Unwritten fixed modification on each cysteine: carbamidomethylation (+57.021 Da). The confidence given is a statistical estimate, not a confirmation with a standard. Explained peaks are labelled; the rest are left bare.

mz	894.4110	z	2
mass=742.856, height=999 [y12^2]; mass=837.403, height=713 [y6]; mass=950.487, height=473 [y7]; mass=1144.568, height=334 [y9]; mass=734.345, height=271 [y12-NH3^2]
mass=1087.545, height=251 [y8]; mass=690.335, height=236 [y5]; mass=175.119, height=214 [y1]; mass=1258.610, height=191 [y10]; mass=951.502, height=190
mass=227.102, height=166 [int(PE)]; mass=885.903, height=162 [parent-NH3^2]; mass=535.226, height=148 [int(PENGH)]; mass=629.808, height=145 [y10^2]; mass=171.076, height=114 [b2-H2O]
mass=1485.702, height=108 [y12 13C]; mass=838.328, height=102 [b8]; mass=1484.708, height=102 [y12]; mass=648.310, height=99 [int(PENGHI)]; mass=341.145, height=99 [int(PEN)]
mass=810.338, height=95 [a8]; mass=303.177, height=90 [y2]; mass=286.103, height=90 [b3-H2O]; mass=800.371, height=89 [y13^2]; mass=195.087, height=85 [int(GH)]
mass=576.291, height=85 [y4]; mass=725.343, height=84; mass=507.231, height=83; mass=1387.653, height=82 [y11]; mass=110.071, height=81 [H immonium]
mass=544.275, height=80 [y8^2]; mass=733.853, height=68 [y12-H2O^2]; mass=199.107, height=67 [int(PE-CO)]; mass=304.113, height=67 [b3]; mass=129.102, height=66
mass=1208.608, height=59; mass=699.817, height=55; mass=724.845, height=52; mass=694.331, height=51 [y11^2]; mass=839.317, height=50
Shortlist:
- STDPENGHIFNCIQR 99%
Mods: only the fixed ones; Calculated monoisotopic mass: 1786.8057 Da; Matched intensity: 90%; Backbone bonds with an ion: 12 of 14; Order not fixed by the main ion series: S1-T2, C12-I13

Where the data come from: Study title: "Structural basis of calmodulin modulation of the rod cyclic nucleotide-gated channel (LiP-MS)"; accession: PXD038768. The sample was taken from Bos taurus. Recorded for this sample: material: rod outer segment membranes. The digesting enzyme was trypsin. Peptides were fragmented with HCD and the spectra were recorded on Orbitrap Exploris 480.